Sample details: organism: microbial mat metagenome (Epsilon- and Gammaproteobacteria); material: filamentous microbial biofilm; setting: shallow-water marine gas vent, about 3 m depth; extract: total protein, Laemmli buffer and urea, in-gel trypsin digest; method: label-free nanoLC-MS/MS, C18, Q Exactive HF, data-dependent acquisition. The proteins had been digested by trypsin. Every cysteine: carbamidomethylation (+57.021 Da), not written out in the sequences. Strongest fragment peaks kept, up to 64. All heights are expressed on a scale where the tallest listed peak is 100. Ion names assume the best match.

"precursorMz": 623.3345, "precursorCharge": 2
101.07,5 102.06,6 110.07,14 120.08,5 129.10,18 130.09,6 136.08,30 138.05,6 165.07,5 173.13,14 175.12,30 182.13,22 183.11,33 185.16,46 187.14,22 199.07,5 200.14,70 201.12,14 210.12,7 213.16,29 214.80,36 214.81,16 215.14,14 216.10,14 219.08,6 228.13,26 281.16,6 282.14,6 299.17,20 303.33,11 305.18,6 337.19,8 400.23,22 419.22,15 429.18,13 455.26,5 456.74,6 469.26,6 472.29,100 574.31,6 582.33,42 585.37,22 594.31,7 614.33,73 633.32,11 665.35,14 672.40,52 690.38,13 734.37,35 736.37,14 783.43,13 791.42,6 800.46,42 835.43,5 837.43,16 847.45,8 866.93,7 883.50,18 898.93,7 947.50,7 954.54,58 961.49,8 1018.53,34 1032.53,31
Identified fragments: 175.12 [y(1) +R], 472.29 [y(4) +PSI], 585.37 [y(5) +L], 672.40 [y(6) +S], 800.46 [y(7) +Q], 947.50 [y(8) +M[+15.9949]], 1018.53 [y(9) +A], 228.13 [b(2) +QV], 299.17 [b(3) +A], 455.26 [y(4)-NH3], 783.43 [y(7)-NH3], 883.50 [y(8)-CH4SO], 954.54 [y(9)-CH4SO], 210.12 [b(2)-H2O], 281.16 [b(3)-H2O], 282.14 [b(3)-NH3], 429.18 [b(4)-NH3], 101.07 [a(1)], 200.14 [a(2)], 614.33 [parent-H2O++], 173.13 [int. SL-CO], 183.11 [int. SL-H2O], 201.12 [int. SL], 216.10 [int. QS], 219.08 [int. AM[+15.9949]]
Ranked matches:
1) QVAM[+15.9949]QSLPSIR, 99%
Monoisotopic mass: 1244.6547 Da
Precursor mass error: -0.2 ppm
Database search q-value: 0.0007
Order not fixed by the main ion series: Q1-V2, P8-I10